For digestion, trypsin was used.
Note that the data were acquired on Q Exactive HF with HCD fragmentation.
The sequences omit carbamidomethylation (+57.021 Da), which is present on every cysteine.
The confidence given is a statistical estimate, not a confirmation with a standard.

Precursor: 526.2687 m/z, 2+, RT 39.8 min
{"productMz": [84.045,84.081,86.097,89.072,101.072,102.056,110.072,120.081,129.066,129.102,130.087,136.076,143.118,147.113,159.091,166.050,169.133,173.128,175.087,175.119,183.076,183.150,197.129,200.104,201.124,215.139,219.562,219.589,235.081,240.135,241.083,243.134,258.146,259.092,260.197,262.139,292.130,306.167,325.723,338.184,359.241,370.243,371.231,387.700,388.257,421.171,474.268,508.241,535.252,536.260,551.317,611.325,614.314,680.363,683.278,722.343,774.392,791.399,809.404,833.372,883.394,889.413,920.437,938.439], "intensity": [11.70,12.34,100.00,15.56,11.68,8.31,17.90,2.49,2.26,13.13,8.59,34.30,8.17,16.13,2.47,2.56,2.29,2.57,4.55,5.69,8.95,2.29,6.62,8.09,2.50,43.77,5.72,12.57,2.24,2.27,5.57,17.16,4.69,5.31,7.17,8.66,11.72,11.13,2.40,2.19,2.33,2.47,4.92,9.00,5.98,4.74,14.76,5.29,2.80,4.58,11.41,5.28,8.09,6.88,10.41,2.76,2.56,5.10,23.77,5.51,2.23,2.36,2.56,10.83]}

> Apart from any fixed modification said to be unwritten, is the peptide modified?
Negative.

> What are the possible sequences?
LEEEYQLK
Estimated confidence: very high, 99%

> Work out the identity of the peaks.
84.045: immonium E-H2O
84.081: immonium K-NH3
86.097: immonium L/I
101.072: immonium Q
102.056: immonium E
129.102: y1-H2O
130.087: y1-NH3
136.076: immonium Y
147.113: y1
215.139: a2
241.083: internal EE-H2O
243.134: b2
259.092: internal EE
260.197: y2
292.130: internal YQ
370.243: y3-H2O
371.231: y3-NH3
388.257: y3
421.171: internal EYQ
551.317: y4
680.363: y5
791.399: y6-H2O
809.404: y6
920.437: y7-H2O
938.439: y7

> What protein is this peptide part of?
GM08665p (l(2)k14505, Q8T3M6), residues 230 to 237.

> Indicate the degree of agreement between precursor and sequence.
-0.5 ppm, based on a calculated m/z of 526.2689.

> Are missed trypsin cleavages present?
There are none.

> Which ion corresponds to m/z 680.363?
For m/z 680.363, the assignment is y5: the last 5 residues (EYQLK), charge 1+.